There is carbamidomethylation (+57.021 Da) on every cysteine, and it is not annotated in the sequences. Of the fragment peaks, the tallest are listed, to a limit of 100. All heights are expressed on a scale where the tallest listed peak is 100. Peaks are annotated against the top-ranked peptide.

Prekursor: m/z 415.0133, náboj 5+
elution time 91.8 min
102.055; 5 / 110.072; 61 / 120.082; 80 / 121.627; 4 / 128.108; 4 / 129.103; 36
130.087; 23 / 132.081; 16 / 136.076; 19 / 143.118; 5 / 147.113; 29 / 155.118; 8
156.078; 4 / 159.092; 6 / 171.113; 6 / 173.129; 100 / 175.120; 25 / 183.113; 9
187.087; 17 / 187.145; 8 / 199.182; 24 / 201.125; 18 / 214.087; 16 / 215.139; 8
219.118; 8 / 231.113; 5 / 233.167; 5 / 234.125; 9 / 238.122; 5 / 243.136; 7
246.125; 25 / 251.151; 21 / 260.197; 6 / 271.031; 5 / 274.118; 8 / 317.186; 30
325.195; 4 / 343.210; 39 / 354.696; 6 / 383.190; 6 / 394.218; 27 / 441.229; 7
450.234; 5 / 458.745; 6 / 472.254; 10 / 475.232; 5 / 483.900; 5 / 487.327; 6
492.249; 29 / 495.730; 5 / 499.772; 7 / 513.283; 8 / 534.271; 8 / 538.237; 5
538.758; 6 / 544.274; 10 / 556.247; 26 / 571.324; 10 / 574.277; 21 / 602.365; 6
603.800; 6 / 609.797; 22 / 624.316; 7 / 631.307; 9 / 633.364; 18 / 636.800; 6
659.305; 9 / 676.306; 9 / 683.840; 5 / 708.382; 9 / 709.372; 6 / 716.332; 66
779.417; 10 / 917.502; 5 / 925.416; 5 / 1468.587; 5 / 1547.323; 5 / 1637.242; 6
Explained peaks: [(175.12, "y1"), (343.21, "y3"), (472.25, "y4"), (571.32, "y5"), (708.38, "y6"), (354.70, "y6 2+"), (779.42, "y7"), (458.75, "y8 2+"), (538.76, "y9 2+"), (574.28, "y10 2+"), (383.19, "y10 3+"), (609.80, "y11 2+"), (624.32, "y17 3+"), (201.13, "b2"), (450.23, "y8-NH3 2+"), (183.11, "b2-H2O"), (173.13, "a2"), (102.06, "Imm-E"), (110.07, "Imm-H"), (120.08, "Imm-F")]
Sequences that fit:
#1 SILHGPTFAACHAHVEPAR (0.99)
Molecular formula: C91H139N29O25S
Calculated monoisotopic mass: 2070.0218 Da
Mass error: +4.0 ppm
Explained intensity: 40%

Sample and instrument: The sample was prepared from Homo sapiens. Conditions of this sample: material: cell line. Ions fragmented via HCD.